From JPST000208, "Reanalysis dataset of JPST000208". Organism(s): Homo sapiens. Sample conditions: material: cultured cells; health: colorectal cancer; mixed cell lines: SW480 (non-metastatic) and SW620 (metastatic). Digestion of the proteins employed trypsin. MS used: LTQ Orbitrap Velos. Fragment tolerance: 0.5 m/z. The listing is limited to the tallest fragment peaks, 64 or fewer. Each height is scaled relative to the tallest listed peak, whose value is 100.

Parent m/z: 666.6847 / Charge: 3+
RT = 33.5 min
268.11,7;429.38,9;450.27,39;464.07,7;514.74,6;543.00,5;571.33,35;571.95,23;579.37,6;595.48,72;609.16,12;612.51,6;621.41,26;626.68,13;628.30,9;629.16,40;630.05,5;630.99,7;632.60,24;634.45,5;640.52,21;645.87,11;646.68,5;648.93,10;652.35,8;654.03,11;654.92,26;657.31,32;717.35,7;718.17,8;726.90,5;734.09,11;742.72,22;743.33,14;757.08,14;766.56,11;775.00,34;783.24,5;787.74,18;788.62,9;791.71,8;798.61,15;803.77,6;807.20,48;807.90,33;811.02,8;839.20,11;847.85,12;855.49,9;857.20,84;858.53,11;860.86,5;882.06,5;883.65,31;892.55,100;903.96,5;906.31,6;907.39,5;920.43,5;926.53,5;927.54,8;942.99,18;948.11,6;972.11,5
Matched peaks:
450.27,y3
571.33,b10(2+)
595.48,y14(3+)
621.41,y9(2+)
629.16,y15(3+)
717.35,b12(2+)
742.72,y11(2+)
757.08,b7
775.00,b13(2+)
807.20,y12(2+)
839.20,y6-18 or b14(2+)
847.85,y13-18(2+)
857.20,y6
892.55,y14(2+)
942.99,y15(2+)
Candidate sequences:
- LTAVEKDRLDYEDKFR	99%
Modified residues: none
Monoisotopic mass: 1997.0218 Da
Error: +5.2 ppm
Intensity explained: 52%
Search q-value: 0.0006
Species: Homo sapiens
Order not shown by the fragments: A3-V4, K6-D7, R8-D10, Y11-E12, K14-R16